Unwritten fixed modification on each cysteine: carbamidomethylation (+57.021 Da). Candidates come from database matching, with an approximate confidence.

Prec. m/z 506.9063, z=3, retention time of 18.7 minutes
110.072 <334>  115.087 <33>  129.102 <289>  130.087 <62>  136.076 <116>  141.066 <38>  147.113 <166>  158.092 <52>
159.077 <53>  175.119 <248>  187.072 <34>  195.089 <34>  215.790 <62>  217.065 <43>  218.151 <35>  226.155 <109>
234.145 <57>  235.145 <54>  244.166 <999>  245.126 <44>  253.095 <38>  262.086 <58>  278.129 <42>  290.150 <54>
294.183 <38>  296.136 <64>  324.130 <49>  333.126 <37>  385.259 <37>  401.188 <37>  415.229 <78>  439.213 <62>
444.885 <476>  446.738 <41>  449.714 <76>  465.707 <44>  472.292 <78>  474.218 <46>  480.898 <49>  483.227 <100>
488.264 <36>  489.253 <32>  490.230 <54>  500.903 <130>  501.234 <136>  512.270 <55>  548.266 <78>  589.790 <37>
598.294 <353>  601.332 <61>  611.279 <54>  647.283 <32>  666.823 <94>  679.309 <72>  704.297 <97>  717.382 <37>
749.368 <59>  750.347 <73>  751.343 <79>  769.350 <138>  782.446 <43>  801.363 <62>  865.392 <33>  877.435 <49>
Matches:
#1 ADHGDREHESPLR (prob. 99%)
Modified residues: none
Molecular formula: C61H95N23O23
Intensity explained: 38%
Bonds covered: 8 of 12
Species: Ectocarpus siliculosus
Assignments: H immonium 110.072; y1-NH3 158.092; a2 159.077; y1 175.119; b2 187.072; a3 296.136; b3 324.130; y3 385.259; y11(3+) 444.885; y4 472.292; y12(3+) 483.227; p-H2O(3+) 500.903; p-NH3(3+) 501.234; y8(2+) 512.270; y10-NH3(2+) 589.790; y10(2+) 598.294; y5 601.332; y11(2+) 666.823

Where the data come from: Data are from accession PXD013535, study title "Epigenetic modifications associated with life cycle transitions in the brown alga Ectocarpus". Origin (species): Ectocarpus siliculosus. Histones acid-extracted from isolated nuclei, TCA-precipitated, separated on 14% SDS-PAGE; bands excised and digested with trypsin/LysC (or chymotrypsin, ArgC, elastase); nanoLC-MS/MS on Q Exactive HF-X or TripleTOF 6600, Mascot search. Conditions of this sample: strain: Ec32; material: histones from isolated nuclei; extract: acid-extracted histones, SDS-PAGE gel band, protease digest. The digesting enzyme was trypsin. Fragmentation by HCD; spectra measured on Q Exactive HF-X.